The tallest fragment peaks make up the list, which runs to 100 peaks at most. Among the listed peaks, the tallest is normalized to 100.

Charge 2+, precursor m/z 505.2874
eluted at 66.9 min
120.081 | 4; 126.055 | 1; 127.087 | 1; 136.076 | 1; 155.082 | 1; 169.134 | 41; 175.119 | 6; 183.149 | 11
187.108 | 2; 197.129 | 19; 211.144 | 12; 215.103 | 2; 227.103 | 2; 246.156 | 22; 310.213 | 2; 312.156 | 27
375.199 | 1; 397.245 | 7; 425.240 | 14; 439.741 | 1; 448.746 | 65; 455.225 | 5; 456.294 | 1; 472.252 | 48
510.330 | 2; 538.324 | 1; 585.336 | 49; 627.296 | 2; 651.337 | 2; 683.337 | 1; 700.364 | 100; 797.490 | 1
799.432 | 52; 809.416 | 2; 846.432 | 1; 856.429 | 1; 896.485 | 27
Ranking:
* IPVDLPEAR (99%)
Modifications: none; Precursor mass error: -0.1 ppm; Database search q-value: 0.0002; Species: Homo sapiens; Neutral mass: 1008.560 Da; Residues whose order the peaks leave open: none
Labelled peaks:
175.119,y1
246.156,y2
375.199,y3
472.252,y4
585.336,y5
700.364,y6
799.432,y7
896.485,y8
448.746,y8^2+
211.144,b2
310.213,b3
425.240,b4
538.324,b5
455.225,y4-NH3
683.337,y6-NH3
439.741,y8-H2O^2+
183.149,a2
397.245,a4
510.330,a5
169.134,int PV-CO
187.108,int VD-CO
197.129,int PV
215.103,int VD
227.103,int PE
312.156,int PVD
651.337,int PVDLPE

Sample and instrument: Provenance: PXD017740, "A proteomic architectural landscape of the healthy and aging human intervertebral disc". The biological material was derived from Homo sapiens. Sample conditions: material: intervertebral disc; extract: 4M guanidine hydrochloride extract, tryptic peptides; fraction: high pH reversed-phase fraction 2. Proteolytic enzyme: trypsin. Instrument: Orbitrap Fusion Lumos; fragmentation: HCD.